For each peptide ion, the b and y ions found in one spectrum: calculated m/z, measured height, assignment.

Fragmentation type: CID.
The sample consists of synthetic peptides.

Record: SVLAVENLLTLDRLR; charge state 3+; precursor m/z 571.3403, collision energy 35
-----
187.108 -> 40 = b2
300.192 -> 30 = b3
371.229 -> 20 = b4
387.235 -> 10 = y6 2+
470.297 -> 10 = b5
557.341 -> 20 = y9 2+
621.862 -> 60 = y10 2+
671.396 -> 100 = y11 2+
672.415 -> 110 = y5
706.915 -> 160 = y12 2+
763.457 -> 1000 = y13 2+
-----

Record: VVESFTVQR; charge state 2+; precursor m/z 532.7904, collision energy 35
-----
175.119 -> 40 = y1
199.144 -> 350 = b2
303.178 -> 150 = y2
328.187 -> 120 = b3
402.246 -> 140 = y3
415.219 -> 160 = b4
433.722 -> 160 = y7 2+
483.256 -> 60 = y8 2+
503.294 -> 370 = y4
562.287 -> 100 = b5
650.362 -> 200 = y5
663.335 -> 60 = b6
737.394 -> 410 = y6
762.403 -> 30 = b7
866.437 -> 1000 = y7
890.462 -> 50 = b8
965.505 -> 20 = y8
-----

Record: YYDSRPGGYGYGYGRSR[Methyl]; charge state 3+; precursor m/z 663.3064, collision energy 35
-----
327.134 -> 67 = b2
355.191 -> 33 = y6 2+
465.233 -> 67 = y8 2+
489.289 -> 33 = y4
575.275 -> 33 = y10 2+
640.273 -> 67 = b11 2+
652.353 -> 1000 = y5
685.294 -> 100 = b5
709.374 -> 67 = y6
773.879 -> 33 = y14 2+
831.393 -> 100 = y15 2+
912.924 -> 67 = y16 2+
1116.474 -> 33 = b10
-----

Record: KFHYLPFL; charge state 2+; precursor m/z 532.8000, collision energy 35
-----
276.171 -> 20 = b2
279.170 -> 60 = y2
376.223 -> 500 = y3
393.719 -> 60 = b6 2+
395.218 -> 30 = y6 2+
413.230 -> 100 = b3
467.253 -> 1000 = b7 2+
468.753 -> 20 = y7 2+
489.307 -> 210 = y4
576.293 -> 90 = b4
652.370 -> 40 = y5
689.377 -> 630 = b5
786.430 -> 50 = b6
789.429 -> 40 = y6
933.498 -> 120 = b7
936.498 -> 40 = y7
-----

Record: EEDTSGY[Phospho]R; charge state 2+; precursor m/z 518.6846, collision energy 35
-----
175.119 -> 90 = y1
259.092 -> 40 = b2
281.605 -> 10 = y4 2+
332.129 -> 50 = y5 2+
374.119 -> 280 = b3
389.642 -> 170 = y6 2+
418.149 -> 140 = y2
454.163 -> 70 = y7 2+
475.170 -> 970 = y3
562.202 -> 1000 = y4
619.221 -> 20 = b6
663.250 -> 250 = y5
778.277 -> 200 = y6
862.250 -> 40 = b7
-----

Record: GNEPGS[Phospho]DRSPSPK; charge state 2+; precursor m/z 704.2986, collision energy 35
-----
244.166 -> 310 = y2
393.709 -> 30 = y7 2+
398.167 -> 60 = b4
428.250 -> 550 = y4
477.208 -> 40 = y8 2+
490.677 -> 80 = b9 2+
505.719 -> 720 = y9 2+
515.282 -> 140 = y5
554.245 -> 1000 = y10 2+
582.719 -> 70 = b11 2+
618.766 -> 170 = y11 2+
622.187 -> 70 = b6
631.246 -> 100 = b12 2+
671.383 -> 370 = y6
893.315 -> 20 = b8
953.409 -> 100 = y8
980.347 -> 320 = b9
1010.430 -> 30 = y9
1077.400 -> 10 = b10
1107.483 -> 140 = y10
1164.432 -> 60 = b11
-----

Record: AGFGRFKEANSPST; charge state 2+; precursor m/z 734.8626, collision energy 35
-----
276.134 -> 20 = b3
304.150 -> 582 = y3
333.156 -> 20 = b4
391.182 -> 214 = y4
417.204 -> 20 = y8 2+
447.235 -> 41 = b8 2+
482.754 -> 41 = b9 2+
489.257 -> 214 = b5
490.738 -> 51 = y9 2+
505.225 -> 102 = y5
539.775 -> 133 = b10 2+
568.788 -> 41 = y10 2+
576.262 -> 112 = y6
583.291 -> 245 = b11 2+
597.299 -> 286 = y11 2+
631.817 -> 316 = b12 2+
636.325 -> 173 = b6
670.833 -> 214 = y12 2+
675.333 -> 786 = b13 2+
699.344 -> 326 = y13 2+
705.305 -> 194 = y7
764.420 -> 653 = b7
833.400 -> 71 = y8
893.463 -> 490 = b8
964.500 -> 326 = b9
980.468 -> 133 = y9
1078.543 -> 694 = b10
1136.569 -> 20 = y10
1165.575 -> 1000 = b11
1193.591 -> 31 = y11
-----

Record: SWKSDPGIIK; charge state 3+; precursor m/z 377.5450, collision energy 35
-----
147.113 -> 90 = y1
187.144 -> 70 = y3 2+
245.126 -> 10 = b4 2+
260.197 -> 170 = y2
264.181 -> 1000 = y5 2+
274.119 -> 290 = b2
302.640 -> 930 = b5 2+
321.695 -> 30 = y6 2+
351.166 -> 150 = b6 2+
402.214 -> 10 = b3
429.258 -> 790 = y8 2+
430.302 -> 390 = y4
436.219 -> 110 = b8 2+
489.246 -> 30 = b4
492.761 -> 20 = b9 2+
522.298 -> 240 = y9 2+
527.355 -> 680 = y5
604.273 -> 360 = b5
729.414 -> 30 = y7
758.347 -> 90 = b7
871.431 -> 40 = b8
-----

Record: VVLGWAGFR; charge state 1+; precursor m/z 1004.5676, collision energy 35
-----
312.228 -> 256 = b3
322.187 -> 122 = y2
369.250 -> 390 = b4
379.209 -> 110 = y3
450.246 -> 463 = y4
555.329 -> 524 = b5
626.366 -> 963 = b6
636.325 -> 500 = y5
683.388 -> 671 = b7
693.347 -> 1000 = y6
806.431 -> 671 = y7
830.456 -> 792 = b8
905.499 -> 317 = y8
-----

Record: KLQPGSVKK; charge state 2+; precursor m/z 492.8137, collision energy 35
-----
147.113 -> 96 = y1
242.186 -> 173 = b2
275.208 -> 115 = y2
370.245 -> 346 = b3
372.224 -> 19 = y7 2+
374.276 -> 38 = y3
419.761 -> 38 = b8 2+
428.766 -> 461 = y8 2+
461.308 -> 212 = y4
467.298 -> 58 = b4
518.330 -> 19 = y5
615.382 -> 1000 = y6
710.420 -> 365 = b7
743.441 -> 212 = y7
838.515 -> 846 = b8
856.525 -> 615 = y8
-----

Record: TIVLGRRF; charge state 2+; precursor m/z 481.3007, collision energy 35
-----
166.086 -> 91 = y1
215.139 -> 636 = b2
314.207 -> 364 = b3
322.187 -> 91 = y2
374.235 -> 273 = y6 2+
398.761 -> 1000 = b7 2+
427.292 -> 273 = b4
430.777 -> 91 = y7 2+
640.414 -> 182 = b6
747.462 -> 182 = y6
796.515 -> 91 = b7
-----

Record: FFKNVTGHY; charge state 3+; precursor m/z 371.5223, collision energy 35
-----
182.081 -> 86 = y1
239.108 -> 143 = y4 2+
269.145 -> 29 = b4 2+
288.642 -> 71 = y5 2+
295.144 -> 157 = b2
319.140 -> 229 = y2
376.162 -> 143 = y3
409.711 -> 1000 = y7 2+
423.239 -> 29 = b3
466.243 -> 157 = b8 2+
477.209 -> 786 = y4
483.246 -> 814 = y8 2+
537.282 -> 129 = b4
576.278 -> 43 = y5
636.350 -> 71 = b5
690.321 -> 57 = y6
-----

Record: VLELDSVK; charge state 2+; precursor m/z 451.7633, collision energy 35
-----
213.160 -> 320 = b2
333.213 -> 30 = y3
342.202 -> 70 = b3
402.229 -> 30 = y7 2+
561.324 -> 160 = y5
570.313 -> 20 = b5
690.367 -> 1000 = y6
803.451 -> 70 = y7
-----